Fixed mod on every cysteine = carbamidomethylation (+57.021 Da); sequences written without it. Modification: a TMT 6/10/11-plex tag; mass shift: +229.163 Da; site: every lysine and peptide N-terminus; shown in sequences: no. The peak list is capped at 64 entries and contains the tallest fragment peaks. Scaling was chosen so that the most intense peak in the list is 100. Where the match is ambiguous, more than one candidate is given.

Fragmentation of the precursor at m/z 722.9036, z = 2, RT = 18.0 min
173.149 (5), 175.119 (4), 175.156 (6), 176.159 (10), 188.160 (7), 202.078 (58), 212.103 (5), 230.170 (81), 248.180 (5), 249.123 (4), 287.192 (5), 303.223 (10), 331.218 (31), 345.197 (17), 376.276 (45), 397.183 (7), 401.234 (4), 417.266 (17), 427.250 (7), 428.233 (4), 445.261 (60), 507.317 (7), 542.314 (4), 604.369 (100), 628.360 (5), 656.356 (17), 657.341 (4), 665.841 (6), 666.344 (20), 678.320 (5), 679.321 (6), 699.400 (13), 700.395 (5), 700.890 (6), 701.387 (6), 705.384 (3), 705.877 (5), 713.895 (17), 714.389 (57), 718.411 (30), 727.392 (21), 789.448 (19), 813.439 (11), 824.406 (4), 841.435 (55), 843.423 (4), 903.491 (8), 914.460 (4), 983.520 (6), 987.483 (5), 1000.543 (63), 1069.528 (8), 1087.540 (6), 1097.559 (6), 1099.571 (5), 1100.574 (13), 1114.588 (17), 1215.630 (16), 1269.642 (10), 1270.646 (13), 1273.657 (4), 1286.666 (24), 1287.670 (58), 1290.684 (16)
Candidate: TNPNANPMK
Estimated probability: 0.99
Competing matches: none
Molecular formula: C56[13C]8H107N15[15N]2O18S | Monoisotopic mass: 1443.7910 Da | Explained intensity: 67% | Cleavages seen: 8 of 8 | Protein: Methionine--tRNA ligase (metG, A0AAD0YSA4) | Protein positions: 568-576 | Residues the ladder does not order: none
Peak assignments: {"604.37": "y3+", "230.17": "cleaved tag", "1000.54": "y7+", "445.26": "b2+", "714.39": "p-NH3++", "841.44": "b6+", "376.28": "y1+", "331.22": "b1+", "718.41": "y4+", "727.39": "b5+", "789.45": "y5+", "713.90": "p-H2O++", "656.36": "b4+", "417.27": "a2+", "1114.59": "y8+", "699.40": "a5+", "813.44": "a6+", "303.22": "a1+", "1069.53": "b8+", "903.49": "y6+", "397.18": "int NPNA", "507.32": "y2+", "427.25": "b2-H2O+", "701.39": "y4-NH3+", "983.52": "y7-NH3+", "1097.56": "y8-NH3+", "628.36": "a4+", "212.10": "int NP", "824.41": "b6-NH3+", "542.31": "b3+", "428.23": "b2-NH3+"}

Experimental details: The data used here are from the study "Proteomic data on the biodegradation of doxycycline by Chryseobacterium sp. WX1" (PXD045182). The sample was obtained from Chryseobacterium sp. P567. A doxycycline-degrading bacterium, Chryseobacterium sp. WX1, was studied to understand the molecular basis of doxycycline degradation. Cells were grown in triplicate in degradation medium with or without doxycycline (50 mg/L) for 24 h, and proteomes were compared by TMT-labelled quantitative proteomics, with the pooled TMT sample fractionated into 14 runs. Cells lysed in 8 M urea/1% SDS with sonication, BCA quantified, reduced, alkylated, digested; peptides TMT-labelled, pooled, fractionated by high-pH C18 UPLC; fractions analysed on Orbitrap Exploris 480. Recorded for this sample: strain: WX1; material: cells; time: 24 h; medium: doxycycline degradation medium. Proteolysis: trypsin. Acquisition: HCD on Orbitrap Exploris 480.